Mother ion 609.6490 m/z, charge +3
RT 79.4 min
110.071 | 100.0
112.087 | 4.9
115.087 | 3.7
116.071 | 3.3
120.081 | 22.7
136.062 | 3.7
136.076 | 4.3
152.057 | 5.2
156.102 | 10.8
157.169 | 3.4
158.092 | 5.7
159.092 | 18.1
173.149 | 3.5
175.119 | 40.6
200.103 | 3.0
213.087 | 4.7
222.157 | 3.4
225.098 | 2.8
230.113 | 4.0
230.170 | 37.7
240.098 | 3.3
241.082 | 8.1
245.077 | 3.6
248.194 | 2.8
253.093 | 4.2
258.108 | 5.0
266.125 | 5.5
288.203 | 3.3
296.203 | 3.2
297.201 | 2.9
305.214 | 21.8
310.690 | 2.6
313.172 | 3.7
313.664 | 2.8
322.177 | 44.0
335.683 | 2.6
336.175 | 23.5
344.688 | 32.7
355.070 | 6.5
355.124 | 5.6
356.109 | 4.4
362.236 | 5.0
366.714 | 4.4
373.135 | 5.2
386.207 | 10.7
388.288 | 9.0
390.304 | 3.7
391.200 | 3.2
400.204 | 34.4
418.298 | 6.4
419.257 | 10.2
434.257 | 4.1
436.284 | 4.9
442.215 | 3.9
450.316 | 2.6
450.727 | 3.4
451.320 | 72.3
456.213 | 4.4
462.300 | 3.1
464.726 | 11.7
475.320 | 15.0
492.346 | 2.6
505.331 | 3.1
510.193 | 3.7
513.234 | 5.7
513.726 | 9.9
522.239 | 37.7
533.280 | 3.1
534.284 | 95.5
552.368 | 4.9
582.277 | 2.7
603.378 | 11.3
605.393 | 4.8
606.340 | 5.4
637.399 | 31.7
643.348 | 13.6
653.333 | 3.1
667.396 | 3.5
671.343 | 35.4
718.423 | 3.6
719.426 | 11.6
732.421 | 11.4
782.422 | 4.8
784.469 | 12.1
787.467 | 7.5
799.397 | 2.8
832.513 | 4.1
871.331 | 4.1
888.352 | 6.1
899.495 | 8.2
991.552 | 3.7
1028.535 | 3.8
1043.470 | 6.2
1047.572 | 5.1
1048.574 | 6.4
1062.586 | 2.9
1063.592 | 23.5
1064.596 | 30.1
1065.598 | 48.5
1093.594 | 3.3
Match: (tmtpro)-NDHQEDFWK(tmtpro) [high]
Formula: C70[13C]14H121N17[15N]4O24
Protein's organism: Homo sapiens
Measured neutral mass: 1825.925 Da
Peak assignments: immonium H 110.07 | b2 534.28 | y1 451.32 | b6 2+ 522.24 | b3 671.34 | b4 2+ 400.20 | y2 637.40 | b3 2+ 336.18 | immonium F 120.08 | intact tag 305.21 | immonium W 159.09 | a3 643.35 | y3 784.47 | b5 2+ 464.73 | b1 419.26 | b6-NH3 2+ 513.73 | y4 899.50 | b6 1043.47 | b6-H2O 2+ 513.23 | QED-H2O internal 355.12 | HQ internal 266.13 | QED internal 373.14 | QE internal 258.11 | b5-NH3 2+ 456.21 | DH internal 253.09 | QE-CO internal 230.11 | y5 1028.54 | DHQE internal 510.19 | ED internal 245.08 | QE-H2O internal 240.10 | b4-H2O 2+ 391.20 | b3-H2O 653.33 | b4 799.40 | DH-CO internal 225.10 | y2-NH3 2+ 310.69
Probably mixed in: (tmtpro)-GLQEAQLDDTK(tmtpro) [z=3] - b2 475.32 | y2 552.37 | b3 603.38 | y3 667.40 | b4 732.42 | y4 782.42

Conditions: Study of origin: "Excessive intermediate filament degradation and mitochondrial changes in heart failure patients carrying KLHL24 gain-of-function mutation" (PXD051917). Organism(s): Homo sapiens. Proteins were cut into peptides with trypsin. The instrument in this experiment was Orbitrap Exploris 480; ions were fragmented by HCD.